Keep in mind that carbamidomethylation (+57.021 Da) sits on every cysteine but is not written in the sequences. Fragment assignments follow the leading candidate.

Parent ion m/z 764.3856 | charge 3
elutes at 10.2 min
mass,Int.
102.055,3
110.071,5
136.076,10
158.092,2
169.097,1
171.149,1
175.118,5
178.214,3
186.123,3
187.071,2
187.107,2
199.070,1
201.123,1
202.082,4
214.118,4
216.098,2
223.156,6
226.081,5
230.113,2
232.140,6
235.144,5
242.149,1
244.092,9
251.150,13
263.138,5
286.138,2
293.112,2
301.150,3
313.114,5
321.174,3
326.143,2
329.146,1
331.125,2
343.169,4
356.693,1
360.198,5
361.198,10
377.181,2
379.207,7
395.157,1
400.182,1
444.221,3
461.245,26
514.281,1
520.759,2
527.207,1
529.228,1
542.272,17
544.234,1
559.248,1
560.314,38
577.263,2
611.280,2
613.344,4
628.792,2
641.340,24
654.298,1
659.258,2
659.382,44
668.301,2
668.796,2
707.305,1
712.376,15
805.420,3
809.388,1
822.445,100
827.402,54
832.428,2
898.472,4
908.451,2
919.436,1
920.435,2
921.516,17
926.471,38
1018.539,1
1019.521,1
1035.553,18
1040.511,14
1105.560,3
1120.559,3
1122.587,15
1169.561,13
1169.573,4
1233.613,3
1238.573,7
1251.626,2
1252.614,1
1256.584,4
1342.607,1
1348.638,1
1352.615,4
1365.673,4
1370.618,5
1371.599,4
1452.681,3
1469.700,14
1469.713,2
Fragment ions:
ion	m/z
y1 +R	175.12
y2 +G	232.14
y3 +Q	360.20
y4 +T	461.25
y5 +V	560.31
y6 +V	659.38
y7 +Y	822.45
y8 +V	921.52
y9 +N	1035.55
y10 +S	1122.59
y11 +E	1251.63
y12 +N	1365.67
b2 +HL	251.15
b3 +Q	379.21
b4 +Y	542.27
b5 +V	641.34
b5^2+	321.17
b6 +A	712.38
b6^2+	356.69
b7 +D	827.40
b8 +V	926.47
b9 +N	1040.51
b9^2+	520.76
b10 +E	1169.56
b11 +S	1256.58
b11^2+	628.79
b12 +N	1370.62
b13 +V	1469.70
y1-NH3	158.09
y3-NH3	343.17
y4-NH3	444.22
y7-NH3	805.42
y10-NH3	1105.56
y11-H2O	1233.61
y12-NH3	1348.64
b3-H2O	361.20
b7-H2O	809.39
b11-H2O	1238.57
b12-H2O	1352.62
b13-NH3	1452.68
a2	223.16
a5	613.34
a8	898.47
VN-CO internal	186.12
AD internal	187.07
VT internal	201.12
SN internal	202.08
VN internal	214.12
NE-CO internal	216.10
NE-H2O internal	226.08
TQ internal	230.11
YV-CO internal	235.14
LQ internal	242.15
NE internal	244.09
YV internal	263.14
VAD internal	286.14
SNV internal	301.15
NES-H2O internal	313.11
DVN internal	329.15
NES internal	331.13
NVY internal	377.18
ADVN internal	400.18
imm E	102.06
imm H	110.07
imm Y	136.08
Assignment: HLQYVADVNESNVYVVTQGR - 0.99
Elemental formula: C100H155N29O33; Theoretical neutral mass: 2290.1342 Da; Mass error: +0.3 ppm; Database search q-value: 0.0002; Order taken from the database: H1-L2

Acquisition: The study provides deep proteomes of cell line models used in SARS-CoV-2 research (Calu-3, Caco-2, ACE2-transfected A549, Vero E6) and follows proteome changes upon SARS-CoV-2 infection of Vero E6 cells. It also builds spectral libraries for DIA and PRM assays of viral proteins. Recorded for this sample: material: cells. Proteins were proteolysed with trypsin. Instrument = Orbitrap Fusion Lumos.